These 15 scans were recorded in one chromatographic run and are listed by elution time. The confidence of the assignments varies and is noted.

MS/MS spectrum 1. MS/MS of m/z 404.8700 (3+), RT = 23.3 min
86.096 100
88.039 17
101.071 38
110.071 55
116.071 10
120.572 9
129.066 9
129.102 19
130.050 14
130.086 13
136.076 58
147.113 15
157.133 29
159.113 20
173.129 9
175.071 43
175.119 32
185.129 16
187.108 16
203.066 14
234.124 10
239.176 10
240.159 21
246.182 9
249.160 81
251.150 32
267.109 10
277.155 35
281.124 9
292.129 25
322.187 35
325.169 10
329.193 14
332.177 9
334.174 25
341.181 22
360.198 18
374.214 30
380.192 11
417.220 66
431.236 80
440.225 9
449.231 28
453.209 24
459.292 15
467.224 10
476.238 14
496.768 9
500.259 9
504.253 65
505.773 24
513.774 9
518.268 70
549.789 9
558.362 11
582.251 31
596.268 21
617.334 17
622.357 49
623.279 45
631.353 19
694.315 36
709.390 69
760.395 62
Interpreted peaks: [(175.12, "y1 +R"), (360.20, "y3 +GQ"), (417.22, "y4 +G"), (504.25, "y5 +S"), (617.33, "y6 +L"), (760.40, "y7 +E(me)"), (449.23, "y8++ +H"), (505.77, "y9++ +L"), (203.07, "b2 +DS"), (453.21, "b4 +LH"), (596.27, "b5 +E(me)"), (440.23, "y8-H2O++"), (496.77, "y9-H2O++"), (88.04, "a1"), (175.07, "a2"), (86.10, "immonium L/I"), (101.07, "immonium Q"), (110.07, "immonium H")]
Top candidate: DSLHE(me)LSGGQR
Estimated confidence: 0.80

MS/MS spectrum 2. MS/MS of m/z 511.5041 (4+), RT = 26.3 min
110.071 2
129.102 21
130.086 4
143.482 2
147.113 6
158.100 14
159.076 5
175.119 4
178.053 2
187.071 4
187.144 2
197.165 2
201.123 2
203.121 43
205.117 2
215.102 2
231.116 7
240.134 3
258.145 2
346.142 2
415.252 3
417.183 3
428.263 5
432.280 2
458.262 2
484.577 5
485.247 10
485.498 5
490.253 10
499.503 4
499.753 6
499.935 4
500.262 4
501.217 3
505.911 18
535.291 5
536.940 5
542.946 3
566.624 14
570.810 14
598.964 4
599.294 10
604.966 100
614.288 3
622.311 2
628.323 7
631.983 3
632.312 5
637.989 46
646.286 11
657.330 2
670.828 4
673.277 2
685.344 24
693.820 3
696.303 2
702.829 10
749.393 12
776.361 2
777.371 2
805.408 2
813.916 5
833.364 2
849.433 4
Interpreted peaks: [(175.12, "y1 +R"), (535.29, "y8++"), (570.81, "y9++ +A"), (628.32, "y10++ +D"), (685.34, "y11++ +N"), (749.39, "y12++ +K"), (499.94, "y12+++"), (813.92, "y13++ +E"), (542.95, "y13+++"), (849.43, "y14++ +A"), (566.62, "y14+++"), (604.97, "y15+++ +D"), (637.99, "y16+++ +V"), (231.12, "b2 +MV"), (346.14, "b3 +D"), (417.18, "b4 +A"), (805.41, "y13-NH3++"), (203.12, "a2"), (159.08, "DA-CO internal"), (187.07, "DA internal"), (215.10, "VD internal"), (240.13, "EK-H2O internal"), (258.15, "EK internal")]
Top candidate: MVDAEKNDANIRE(cam)EPVR
Estimated confidence: 0.20
Not ruled out: MVDAEKNDANIREE(cam)PVR 0.20
The peaks do not settle the modification site.

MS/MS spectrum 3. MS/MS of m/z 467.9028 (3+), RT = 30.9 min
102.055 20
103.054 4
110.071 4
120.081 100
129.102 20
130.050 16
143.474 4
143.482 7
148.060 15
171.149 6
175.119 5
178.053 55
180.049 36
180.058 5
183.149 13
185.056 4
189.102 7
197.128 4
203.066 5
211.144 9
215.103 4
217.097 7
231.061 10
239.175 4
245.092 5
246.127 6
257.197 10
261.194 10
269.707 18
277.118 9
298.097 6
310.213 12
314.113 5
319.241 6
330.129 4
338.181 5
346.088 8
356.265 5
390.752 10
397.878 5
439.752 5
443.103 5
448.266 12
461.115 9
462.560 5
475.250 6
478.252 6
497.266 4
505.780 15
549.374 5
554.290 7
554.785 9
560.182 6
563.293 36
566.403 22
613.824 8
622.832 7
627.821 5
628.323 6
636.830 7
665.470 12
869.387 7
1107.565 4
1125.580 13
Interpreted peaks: [(130.05, "y1 +E(-h2o)"), (277.12, "y2 +F"), (257.20, "b2 +KK"), (129.10, "b2++"), (566.40, "b5 +PIV"), (665.47, "b6 +V"), (390.75, "b7++ +D"), (448.27, "b8++ +D"), (505.78, "b9++ +D"), (1125.58, "b10 +D"), (563.29, "b10++"), (636.83, "b11++ +F"), (549.37, "b5-NH3"), (439.75, "b8-NH3++"), (497.27, "b9-NH3++"), (1107.57, "b10-H2O"), (554.29, "b10-H2O++"), (554.79, "b10-NH3++"), (627.82, "b11-H2O++"), (183.15, "PI-CO internal"), (203.07, "DD-CO internal"), (211.14, "PI internal"), (215.10, "VD internal"), (231.06, "DD internal"), (310.21, "PIV internal"), (330.13, "VDD internal"), (346.09, "DDD internal"), (461.12, "DDDD internal"), (120.08, "immonium F"), (628.32, "b11-H2O++ isotope")]
Top candidate: KKPIVVDDDDFE(-h2o)
Estimated confidence: 0.55
Not ruled out: KKPIVVDDDD(-h2o)FE 0.15
The peaks do not settle the modification site.

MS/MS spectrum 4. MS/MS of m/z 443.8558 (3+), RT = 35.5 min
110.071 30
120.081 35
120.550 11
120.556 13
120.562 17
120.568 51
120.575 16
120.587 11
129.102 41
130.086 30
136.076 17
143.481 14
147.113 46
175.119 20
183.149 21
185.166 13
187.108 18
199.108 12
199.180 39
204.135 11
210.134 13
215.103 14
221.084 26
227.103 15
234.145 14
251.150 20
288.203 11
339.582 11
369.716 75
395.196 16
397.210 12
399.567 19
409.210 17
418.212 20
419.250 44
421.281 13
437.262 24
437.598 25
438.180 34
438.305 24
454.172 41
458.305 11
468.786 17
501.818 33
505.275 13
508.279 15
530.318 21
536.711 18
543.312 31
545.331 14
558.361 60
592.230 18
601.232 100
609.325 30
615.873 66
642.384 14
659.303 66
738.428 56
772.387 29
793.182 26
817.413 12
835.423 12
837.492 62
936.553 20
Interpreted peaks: [(793.18, "y6"), (438.31, "b4"), (421.28, "b4-NH3"), (438.18, "p-NH3+++"), (120.08, "immonium F")]
Top candidate: KPIVVDDDDFE, carrying a calcium ion in place of two protons (+37.947 Da) at an undetermined site
Estimated confidence: 0.40

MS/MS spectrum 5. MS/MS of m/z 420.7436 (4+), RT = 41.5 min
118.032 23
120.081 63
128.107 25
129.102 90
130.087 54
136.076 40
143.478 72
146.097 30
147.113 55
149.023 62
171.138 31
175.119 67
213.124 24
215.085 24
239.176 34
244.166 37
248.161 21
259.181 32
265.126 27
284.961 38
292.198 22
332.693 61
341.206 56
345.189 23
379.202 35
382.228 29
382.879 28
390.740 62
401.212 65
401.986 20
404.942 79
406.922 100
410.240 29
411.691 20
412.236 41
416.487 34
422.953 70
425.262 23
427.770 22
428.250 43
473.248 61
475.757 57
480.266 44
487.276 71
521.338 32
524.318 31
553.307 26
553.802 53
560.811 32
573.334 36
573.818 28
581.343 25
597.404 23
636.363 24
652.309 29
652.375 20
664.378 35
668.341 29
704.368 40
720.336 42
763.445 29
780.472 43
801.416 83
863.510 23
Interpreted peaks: [(147.11, "y1 +K"), (248.16, "y2 +T"), (379.20, "y3 +M"), (704.37, "y6 +ET(-h2o)I"), (801.42, "y7 +P"), (401.21, "y7++"), (480.27, "y13+++"), (341.21, "b6++"), (780.47, "b7 +V"), (390.74, "b7++"), (129.10, "y1-H2O"), (130.09, "y1-NH3"), (664.38, "b6-NH3"), (332.69, "b6-NH3++"), (763.45, "b7-NH3"), (382.23, "b7-NH3++"), (416.49, "p-NH3++++")]
Top candidate: KIRPADVVPET(-h2o)IMTK
Estimated confidence: 0.60
Not ruled out: KIRPADVVPE(-h2o)TIMTK 0.25
The peaks do not settle the modification site.

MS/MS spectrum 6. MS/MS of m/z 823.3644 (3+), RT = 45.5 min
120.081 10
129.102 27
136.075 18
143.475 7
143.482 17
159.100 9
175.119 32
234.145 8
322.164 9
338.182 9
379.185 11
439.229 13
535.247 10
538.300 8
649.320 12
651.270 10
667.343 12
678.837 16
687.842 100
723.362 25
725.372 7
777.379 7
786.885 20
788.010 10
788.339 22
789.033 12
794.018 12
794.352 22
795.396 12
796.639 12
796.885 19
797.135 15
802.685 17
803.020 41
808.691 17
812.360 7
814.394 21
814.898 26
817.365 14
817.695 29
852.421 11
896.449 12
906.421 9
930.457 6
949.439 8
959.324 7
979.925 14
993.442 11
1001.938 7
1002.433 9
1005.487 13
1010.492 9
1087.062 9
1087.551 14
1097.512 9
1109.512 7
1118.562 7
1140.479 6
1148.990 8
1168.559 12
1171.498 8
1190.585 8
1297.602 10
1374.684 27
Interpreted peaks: [(175.12, "y1 +R"), (338.18, "y2 +Y"), (439.23, "y3 +T"), (538.30, "y4 +V"), (667.34, "y5 +E"), (795.40, "y6 +Q"), (896.45, "y7 +T"), (1010.49, "y8 +N"), (1097.51, "y9 +S"), (1168.56, "y10 +A"), (1297.60, "y11 +E"), (649.32, "b5"), (777.38, "b6 +Q"), (959.32, "b7 +E(fe)"), (1171.50, "b9 +VI"), (817.37, "p-H2O+++"), (817.70, "p-NH3+++"), (136.08, "immonium Y")]
Top candidate: KYELDQEVIEASNTQEVTYR plus an iron(III) ion in place of three protons (+52.911 Da), site not determined
Estimated confidence: 0.90

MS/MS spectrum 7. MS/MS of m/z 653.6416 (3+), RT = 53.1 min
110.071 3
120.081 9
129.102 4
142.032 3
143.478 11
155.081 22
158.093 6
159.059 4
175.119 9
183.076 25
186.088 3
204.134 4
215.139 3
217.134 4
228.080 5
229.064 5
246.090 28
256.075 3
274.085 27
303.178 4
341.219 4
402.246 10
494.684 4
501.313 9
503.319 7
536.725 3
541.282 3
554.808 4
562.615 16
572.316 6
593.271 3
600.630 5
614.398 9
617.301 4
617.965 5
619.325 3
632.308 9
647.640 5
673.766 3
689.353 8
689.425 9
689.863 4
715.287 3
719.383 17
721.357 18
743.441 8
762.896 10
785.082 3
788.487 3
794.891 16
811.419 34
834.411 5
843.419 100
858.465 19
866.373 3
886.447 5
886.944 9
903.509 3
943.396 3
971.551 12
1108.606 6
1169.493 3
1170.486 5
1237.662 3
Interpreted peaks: [(175.12, "y1 +R"), (303.18, "y2 +Q"), (402.25, "y3 +V"), (501.31, "y4 +V"), (614.40, "y5 +I"), (743.44, "y6 +E"), (858.47, "y7 +D"), (971.55, "y8 +L"), (1108.61, "y9 +H"), (554.81, "y9++"), (1237.66, "y10 +E"), (619.33, "y10++"), (721.36, "y12++ +GM(ox)"), (794.89, "y13++ +F"), (843.42, "y14++ +P"), (562.62, "y14+++"), (274.09, "b2 +(+26)-C(cam)S"), (494.68, "b8++"), (158.09, "y1-NH3"), (762.90, "y13-CH4SO++"), (811.42, "y14-CH4SO++"), (834.41, "y14-H2O++"), (256.08, "b2-H2O"), (159.06, "a1"), (246.09, "a2"), (632.31, "p-CH4SO+++"), (647.64, "p-H2O+++"), (715.29, "PFGM(ox)EH internal"), (110.07, "immonium H"), (120.08, "immonium F")]
Top candidate: (+26)-C(cam)SPFGM(ox)EHLDEIVVQR
Estimated confidence: 0.90
Precursor error: +0.2 ppm | Stretches of unproven order: C1-S2, G5-M6

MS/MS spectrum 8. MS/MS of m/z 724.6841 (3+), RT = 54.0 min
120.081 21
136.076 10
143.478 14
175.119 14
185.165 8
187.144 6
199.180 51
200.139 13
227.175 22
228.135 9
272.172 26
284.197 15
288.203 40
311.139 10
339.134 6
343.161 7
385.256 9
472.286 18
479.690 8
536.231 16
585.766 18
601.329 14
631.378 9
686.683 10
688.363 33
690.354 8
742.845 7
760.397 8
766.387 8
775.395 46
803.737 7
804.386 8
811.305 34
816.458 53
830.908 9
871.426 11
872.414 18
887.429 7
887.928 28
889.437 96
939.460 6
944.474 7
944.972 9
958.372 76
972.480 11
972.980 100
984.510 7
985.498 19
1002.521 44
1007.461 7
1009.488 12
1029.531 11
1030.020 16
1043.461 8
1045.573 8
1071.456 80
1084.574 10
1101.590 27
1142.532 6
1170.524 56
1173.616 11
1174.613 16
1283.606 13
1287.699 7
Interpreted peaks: [(175.12, "y1 +R"), (272.17, "y2 +P"), (385.26, "y3 +L"), (472.29, "y4 +S"), (601.33, "y5 +E"), (688.36, "y6 +S"), (775.40, "y7 +S"), (889.44, "y8 +N"), (1002.52, "y9 +L"), (1101.59, "y10 +V"), (811.31, "b6"), (958.37, "b7 +F"), (479.69, "b7++"), (1071.46, "b8 +I"), (536.23, "b8++"), (1170.52, "b9 +V"), (585.77, "b9++"), (1283.61, "b10 +L"), (742.85, "b12++ +NS"), (228.14, "y4-NH3++"), (871.43, "y8-H2O"), (872.41, "y8-NH3"), (984.51, "y9-H2O"), (985.50, "y9-NH3"), (1007.46, "b8-CH4SO"), (1043.46, "a8"), (1142.53, "a9"), (120.08, "immonium F")]
Top candidate: RSW(diox)M(ox)SDFIVLNSSESLPR
Estimated confidence: 0.80

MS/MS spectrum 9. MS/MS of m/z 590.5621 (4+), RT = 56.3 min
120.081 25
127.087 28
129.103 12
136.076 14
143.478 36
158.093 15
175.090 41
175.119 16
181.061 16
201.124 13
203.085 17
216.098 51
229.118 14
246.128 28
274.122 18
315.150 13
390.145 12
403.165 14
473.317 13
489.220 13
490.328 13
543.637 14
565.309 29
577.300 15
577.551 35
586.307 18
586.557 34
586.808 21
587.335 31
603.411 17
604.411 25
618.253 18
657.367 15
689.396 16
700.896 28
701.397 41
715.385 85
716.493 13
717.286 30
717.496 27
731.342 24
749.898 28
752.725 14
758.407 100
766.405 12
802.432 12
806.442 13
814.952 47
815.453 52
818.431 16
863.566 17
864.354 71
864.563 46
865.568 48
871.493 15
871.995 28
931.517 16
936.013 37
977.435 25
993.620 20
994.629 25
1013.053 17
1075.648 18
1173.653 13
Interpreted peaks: [(473.32, "y4"), (689.40, "y6 +SE"), (818.43, "y7 +E"), (931.52, "y8 +I"), (1173.65, "y10 +NK"), (587.34, "y10++"), (700.90, "y12++ +NI"), (758.41, "y13++ +D"), (814.95, "y14++ +I"), (543.64, "y14+++"), (871.49, "y15++ +L"), (936.01, "y16++ +E"), (657.37, "y17+++ +V"), (715.39, "y18+++ +C(pam)"), (216.10, "b2 +SQ"), (390.15, "b3 +C(pam)"), (489.22, "b4 +V"), (618.25, "b5 +E"), (731.34, "b6 +L"), (129.10, "y1-H2O"), (749.90, "y13-NH3++"), (806.44, "y14-NH3++"), (586.31, "p-NH3++++"), (403.17, "C(pam)VE internal"), (586.56, "p-NH3++++ isotope"), (586.81, "p-NH3++++ 2nd isotope"), (701.40, "y12++ isotope"), (815.45, "y14++ isotope"), (872.00, "y15++ isotope")]
Top candidate: SQC(pam)VELIDNINKIESEGLRK
Estimated confidence: 0.90
Precursor error: -0.9 ppm | Stretches of unproven order: S1-Q2, N9-I10, N11-K12, S15-E16, G17-K20

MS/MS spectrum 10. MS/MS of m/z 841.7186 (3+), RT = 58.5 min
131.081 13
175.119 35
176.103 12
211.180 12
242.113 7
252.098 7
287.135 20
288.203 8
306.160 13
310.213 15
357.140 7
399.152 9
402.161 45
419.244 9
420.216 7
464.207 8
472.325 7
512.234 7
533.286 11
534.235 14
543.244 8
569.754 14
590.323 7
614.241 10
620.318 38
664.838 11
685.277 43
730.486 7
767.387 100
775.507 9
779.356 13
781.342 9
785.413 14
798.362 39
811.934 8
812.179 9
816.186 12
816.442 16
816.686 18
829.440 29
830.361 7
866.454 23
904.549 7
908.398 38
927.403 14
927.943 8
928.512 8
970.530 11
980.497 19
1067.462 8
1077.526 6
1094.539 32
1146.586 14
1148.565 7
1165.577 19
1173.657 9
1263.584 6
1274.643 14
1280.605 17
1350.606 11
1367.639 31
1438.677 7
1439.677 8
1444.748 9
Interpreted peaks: [(175.12, "y1 +R"), (306.16, "y2 +M"), (419.24, "y3 +L"), (533.29, "y4 +N"), (620.32, "y5 +S"), (767.39, "y6 +F"), (866.45, "y7 +V"), (980.50, "y8 +N"), (1094.54, "y9 +N"), (1165.58, "y10 +A"), (1280.61, "y11 +D"), (1367.64, "y12 +S"), (1438.68, "y13 +A"), (287.14, "b2 +(cam)-TQ"), (402.16, "b3 +D"), (614.24, "b5 +PD"), (685.28, "b6 +A"), (798.36, "b7 +I"), (927.40, "b8 +E"), (1263.58, "y11-NH3"), (1350.61, "y12-NH3"), (781.34, "b7-NH3"), (1067.46, "b10-H2O"), (131.08, "a1"), (399.15, "DPDA internal"), (1439.68, "y13 isotope")]
Top candidate: (cam)-TQDPDAIEGTASDANNVFSNLMR
Estimated confidence: 0.70

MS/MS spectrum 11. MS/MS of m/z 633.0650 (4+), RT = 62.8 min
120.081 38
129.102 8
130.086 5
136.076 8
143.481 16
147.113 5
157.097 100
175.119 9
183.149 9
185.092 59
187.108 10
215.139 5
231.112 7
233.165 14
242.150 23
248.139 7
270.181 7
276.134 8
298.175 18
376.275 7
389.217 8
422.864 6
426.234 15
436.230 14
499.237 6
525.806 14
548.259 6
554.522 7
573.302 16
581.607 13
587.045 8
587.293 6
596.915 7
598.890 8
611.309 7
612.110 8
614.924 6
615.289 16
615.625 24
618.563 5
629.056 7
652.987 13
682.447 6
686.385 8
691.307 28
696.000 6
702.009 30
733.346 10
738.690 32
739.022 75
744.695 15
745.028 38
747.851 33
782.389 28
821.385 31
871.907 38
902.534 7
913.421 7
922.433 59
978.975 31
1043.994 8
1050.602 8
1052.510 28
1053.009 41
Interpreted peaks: [(175.12, "y1 +R"), (436.23, "y3 +FN"), (276.13, "y4++ +D"), (422.86, "y10+++"), (691.31, "y11++ +D"), (747.85, "y12++ +L"), (821.39, "y13++ +F"), (871.91, "y14++ +T"), (581.61, "y14+++"), (922.43, "y15++ +T"), (615.29, "y15+++"), (978.98, "y16++ +L"), (652.99, "y16+++"), (1052.51, "y17++ +F"), (702.01, "y17+++"), (744.70, "y18+++ +Q"), (782.39, "y19+++ +I"), (587.05, "y19++++"), (185.09, "b2 +(+26)-SA"), (298.18, "b3 +I"), (426.23, "b4 +Q"), (573.30, "b5 +F"), (686.39, "b6 +L"), (913.42, "y15-H2O++"), (1043.99, "y17-NH3++"), (157.10, "a2"), (270.18, "a3"), (215.14, "LT internal"), (242.15, "IQ internal"), (389.22, "IQF internal"), (120.08, "immonium F"), (587.29, "y19++++ isotope"), (615.63, "y15+++ isotope"), (745.03, "y18+++ isotope"), (1053.01, "y17++ isotope")]
Top candidate: (+26)-SAIQFLTTFLDNNRHGHDFNR
Estimated confidence: 0.70

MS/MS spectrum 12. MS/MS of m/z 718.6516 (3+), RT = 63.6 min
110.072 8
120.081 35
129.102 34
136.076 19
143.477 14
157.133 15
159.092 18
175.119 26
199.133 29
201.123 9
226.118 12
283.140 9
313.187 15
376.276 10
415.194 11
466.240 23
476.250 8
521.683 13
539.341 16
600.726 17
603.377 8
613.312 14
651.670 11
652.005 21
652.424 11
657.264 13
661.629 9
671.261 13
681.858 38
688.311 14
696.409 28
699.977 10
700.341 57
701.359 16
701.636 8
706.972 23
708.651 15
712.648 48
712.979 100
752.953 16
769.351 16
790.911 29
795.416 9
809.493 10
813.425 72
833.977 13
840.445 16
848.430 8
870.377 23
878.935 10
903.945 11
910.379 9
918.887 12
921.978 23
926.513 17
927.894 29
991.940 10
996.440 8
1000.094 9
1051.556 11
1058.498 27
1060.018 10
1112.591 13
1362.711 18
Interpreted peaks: [(175.12, "y1 +R"), (466.24, "y4 +SGF"), (613.31, "y5 +F"), (700.34, "y6 +S"), (813.43, "y7 +L"), (926.51, "y8 +L"), (1112.59, "y9 +W"), (870.38, "y14++"), (927.89, "y15++ +D"), (991.94, "y16++ +K"), (661.63, "y16+++"), (415.19, "b4"), (521.68, "b9++"), (671.26, "b11++ +WL"), (795.42, "y7-H2O"), (918.89, "y15-H2O++"), (283.14, "b3-NH3"), (712.65, "p-H2O+++"), (712.98, "p-NH3+++"), (201.12, "LS internal"), (120.08, "immonium F"), (159.09, "immonium W")]
Top candidate: GNKDSDC(cam)LNWLLSFSGFR and a calcium ion in place of two protons (+37.947 Da), position not fixed by the fragments
Estimated confidence: 0.90

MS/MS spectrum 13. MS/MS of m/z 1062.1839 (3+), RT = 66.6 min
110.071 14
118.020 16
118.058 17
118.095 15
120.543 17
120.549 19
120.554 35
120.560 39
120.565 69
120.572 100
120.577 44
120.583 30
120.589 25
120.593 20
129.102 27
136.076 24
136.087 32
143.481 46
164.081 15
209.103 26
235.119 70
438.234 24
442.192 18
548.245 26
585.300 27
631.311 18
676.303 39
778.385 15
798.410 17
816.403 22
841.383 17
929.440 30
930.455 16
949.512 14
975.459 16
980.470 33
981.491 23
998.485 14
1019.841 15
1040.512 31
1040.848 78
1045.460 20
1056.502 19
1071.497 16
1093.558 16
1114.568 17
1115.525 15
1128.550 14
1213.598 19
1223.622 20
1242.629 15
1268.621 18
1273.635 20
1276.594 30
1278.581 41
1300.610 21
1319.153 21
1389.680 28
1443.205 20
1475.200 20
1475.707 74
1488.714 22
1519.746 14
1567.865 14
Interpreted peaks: no assignments
Top candidate: none found

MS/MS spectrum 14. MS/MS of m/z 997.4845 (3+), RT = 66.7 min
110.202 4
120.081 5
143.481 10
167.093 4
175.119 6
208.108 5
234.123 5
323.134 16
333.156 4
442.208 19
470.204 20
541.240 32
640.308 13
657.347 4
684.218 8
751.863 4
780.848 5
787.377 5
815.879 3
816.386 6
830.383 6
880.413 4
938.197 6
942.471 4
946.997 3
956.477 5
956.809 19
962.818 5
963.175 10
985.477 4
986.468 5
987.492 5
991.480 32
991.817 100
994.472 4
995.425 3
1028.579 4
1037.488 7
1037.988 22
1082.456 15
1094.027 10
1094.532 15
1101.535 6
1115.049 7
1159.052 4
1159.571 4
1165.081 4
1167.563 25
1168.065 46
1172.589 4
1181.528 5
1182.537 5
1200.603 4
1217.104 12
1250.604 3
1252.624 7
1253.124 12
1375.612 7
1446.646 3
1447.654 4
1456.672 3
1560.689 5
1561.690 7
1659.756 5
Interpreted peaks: [(175.12, "y1 +R"), (995.43, "y8"), (1082.46, "y9 +S"), (1181.53, "y10 +V"), (1375.61, "y11 +H(cam)"), (1446.65, "y12 +A"), (1560.69, "y13 +N"), (780.85, "y13++"), (1659.76, "y14 +V"), (830.38, "y14++"), (1037.49, "y18++"), (1094.03, "y19++ +L"), (1167.56, "y20++ +F"), (1217.10, "y21++ +V"), (1252.62, "y22++ +A"), (1159.05, "y20-NH3++"), (208.11, "b2-H2O"), (323.13, "b3-NH3"), (470.20, "b4-NH3"), (541.24, "b5-NH3"), (640.31, "b6-NH3"), (787.38, "b7-NH3"), (987.49, "b9-NH3"), (1101.54, "b10-H2O"), (991.48, "p-H2O+++"), (991.82, "p-NH3+++"), (333.16, "NFA internal"), (120.08, "immonium F"), (1094.53, "y19++ isotope"), (1168.07, "y20++ isotope"), (1182.54, "y10 isotope"), (1253.12, "y22++ isotope"), (1447.65, "y12 isotope"), (1561.69, "y13 isotope")]
Top candidate: QPNFAVFLSDIVVNAH(cam)VSGEC(cam)ETMLR
Estimated confidence: 0.90
Precursor error: -3.7 ppm | Stretches of unproven order: Q1-F4, S9-V12, G19-L25

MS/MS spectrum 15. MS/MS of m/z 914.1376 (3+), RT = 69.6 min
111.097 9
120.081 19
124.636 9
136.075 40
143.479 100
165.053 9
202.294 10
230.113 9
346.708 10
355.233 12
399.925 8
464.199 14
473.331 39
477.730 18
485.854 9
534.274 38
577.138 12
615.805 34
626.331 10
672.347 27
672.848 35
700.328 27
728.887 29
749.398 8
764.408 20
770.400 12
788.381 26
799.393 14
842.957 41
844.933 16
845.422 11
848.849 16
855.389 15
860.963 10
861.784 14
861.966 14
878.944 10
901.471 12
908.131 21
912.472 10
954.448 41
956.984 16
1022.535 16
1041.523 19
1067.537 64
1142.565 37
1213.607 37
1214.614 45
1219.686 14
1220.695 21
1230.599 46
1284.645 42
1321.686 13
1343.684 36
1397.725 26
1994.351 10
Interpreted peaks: no assignments
Top candidate: unassigned

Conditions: Sample origin: Caenorhabditis elegans. Recombinant proteins cross-linked with 0.5 mM BS3, cross-linked bands excised from SDS-PAGE, in-gel trypsin digest; Vanquish Neo with 50 cm µPAC Neo column, 60 min gradient; Orbitrap Ascend DDA, stepped HCD. Conditions of this sample: treatment: BS3 cross-linking; dose: 0.5 mM BS3; extract: in-gel trypsin digest of cross-linked bands. Digestion of the proteins employed trypsin. Recorded on Orbitrap Ascend.